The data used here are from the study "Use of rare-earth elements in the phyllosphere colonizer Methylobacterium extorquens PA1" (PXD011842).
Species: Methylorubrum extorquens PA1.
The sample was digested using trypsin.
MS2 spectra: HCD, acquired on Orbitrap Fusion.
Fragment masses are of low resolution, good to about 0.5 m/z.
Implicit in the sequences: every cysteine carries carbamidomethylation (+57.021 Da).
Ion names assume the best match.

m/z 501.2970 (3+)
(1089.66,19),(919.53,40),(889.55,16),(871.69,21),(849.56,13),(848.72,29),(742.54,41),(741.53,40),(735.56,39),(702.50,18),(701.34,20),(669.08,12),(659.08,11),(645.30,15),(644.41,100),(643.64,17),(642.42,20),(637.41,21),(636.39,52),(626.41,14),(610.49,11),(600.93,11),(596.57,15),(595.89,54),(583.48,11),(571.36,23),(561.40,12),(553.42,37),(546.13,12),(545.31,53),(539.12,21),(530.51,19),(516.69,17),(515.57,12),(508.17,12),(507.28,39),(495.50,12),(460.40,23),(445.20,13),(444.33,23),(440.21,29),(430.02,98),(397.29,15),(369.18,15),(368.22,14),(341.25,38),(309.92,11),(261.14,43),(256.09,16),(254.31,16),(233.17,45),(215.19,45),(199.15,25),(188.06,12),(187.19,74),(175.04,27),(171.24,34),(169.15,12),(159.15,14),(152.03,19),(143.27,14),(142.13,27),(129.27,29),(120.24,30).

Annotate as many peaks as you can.
ion	m/z
y1	175.04
y4	507.28
y4++	254.31
y5	636.39
y6	735.56
y6++	368.22
y8	919.53
y8++	460.40
y10	1089.66
y10++	545.31
y11++	595.89
y12++	644.41
y12+++	430.02
b2	215.19
b6	583.48
a2	187.19
p-H2O+++	495.50
imm. F	120.24
y4 M+1	508.17
y5 M+1	637.41

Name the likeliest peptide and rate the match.
LTPTGLALVEGFKR [99%]

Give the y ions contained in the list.
y1, y4, y5, y6, y8, y10, y11 and y12.

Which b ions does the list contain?
b2 and b6.